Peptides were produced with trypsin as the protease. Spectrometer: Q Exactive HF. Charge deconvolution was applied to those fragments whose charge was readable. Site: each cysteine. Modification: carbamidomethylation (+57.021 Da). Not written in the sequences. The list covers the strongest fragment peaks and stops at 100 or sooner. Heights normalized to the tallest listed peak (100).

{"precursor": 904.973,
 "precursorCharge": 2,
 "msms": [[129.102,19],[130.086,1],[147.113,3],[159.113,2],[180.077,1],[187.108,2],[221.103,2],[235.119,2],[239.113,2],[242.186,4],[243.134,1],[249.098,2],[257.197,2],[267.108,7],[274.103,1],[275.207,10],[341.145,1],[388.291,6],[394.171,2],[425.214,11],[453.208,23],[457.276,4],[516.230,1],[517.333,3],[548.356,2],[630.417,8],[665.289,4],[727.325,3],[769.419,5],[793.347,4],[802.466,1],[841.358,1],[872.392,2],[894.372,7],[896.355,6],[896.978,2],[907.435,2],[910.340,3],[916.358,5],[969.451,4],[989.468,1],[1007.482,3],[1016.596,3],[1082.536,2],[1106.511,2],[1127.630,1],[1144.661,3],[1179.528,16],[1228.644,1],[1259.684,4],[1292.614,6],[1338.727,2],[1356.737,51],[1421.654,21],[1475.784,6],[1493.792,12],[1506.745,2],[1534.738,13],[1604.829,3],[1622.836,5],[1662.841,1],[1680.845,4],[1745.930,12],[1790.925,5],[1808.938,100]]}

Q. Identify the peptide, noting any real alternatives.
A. SVEHPDQITGDIEIKK - 99%

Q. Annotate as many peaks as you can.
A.
- y1-H2O, 129.102
- y1-NH3, 130.086
- y1, 147.113
- a2, 159.113
- b2, 187.108
- internal HP, 235.119
- internal EH-CO, 239.113
- internal IK, 242.186
- internal IE, 243.134
- internal EH-H2O, 249.098
- y2-H2O, 257.197
- internal EH, 267.108
- internal TGD, 274.103
- y2, 275.207
- internal PDQ, 341.145
- y3, 388.291
- a4, 425.214
- b4, 453.208
- y4, 517.333
- y5, 630.417
- b6, 665.289
- b7, 793.347
- y7, 802.466
- b9-H2O, 989.468
- b9, 1007.482
- y9, 1016.596
- y10-NH3, 1127.630
- y10, 1144.661
- b11, 1179.528
- y11, 1259.684
- b12, 1292.614
- y12-H2O, 1338.727
- y12, 1356.737
- b13, 1421.654
- y13-H2O, 1475.784
- y13, 1493.792
- a14, 1506.745
- b14, 1534.738
- y14-H2O, 1604.829
- y14, 1622.836
- b15, 1662.841
- parent, 1808.938

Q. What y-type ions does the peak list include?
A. y1, y2, y3, y4, y5, y7, y9, y10, y11, y12, y13 and y14.

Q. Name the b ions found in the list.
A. b2, b4, b6, b7, b9, b11, b12, b13, b14 and b15.

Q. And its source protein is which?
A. EfeO-type cupredoxin-like domain-containing protein (NCAV_0306, A0A2K5APE4), residues 134 to 149.

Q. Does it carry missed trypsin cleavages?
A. 1; cleavage was missed after K15.